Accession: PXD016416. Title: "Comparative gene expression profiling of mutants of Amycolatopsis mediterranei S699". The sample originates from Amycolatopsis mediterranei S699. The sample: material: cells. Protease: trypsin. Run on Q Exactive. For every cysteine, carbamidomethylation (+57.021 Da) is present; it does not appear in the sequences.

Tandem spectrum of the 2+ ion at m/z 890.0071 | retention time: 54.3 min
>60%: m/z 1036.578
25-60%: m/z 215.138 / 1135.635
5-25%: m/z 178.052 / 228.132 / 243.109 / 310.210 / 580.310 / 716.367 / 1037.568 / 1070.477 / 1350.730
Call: LTITSQVFPVLAGSAFK
Assignment confidence: good, 90%
Mods: none; Precursor error: +1.0 ppm; Share of listed intensity explained: 76%; Backbone bonds with an ion: 5 of 16; Observed mass: 1778.000 Da; Order taken from the database: L1-T2, I3-T4, S5-Q6, F8-L11, A12-K17
Peak identities:
215.138: b2
228.132: QV internal
310.210: b3-H2O
580.310: y6
1036.578: y10
1135.635: y11
1350.730: y13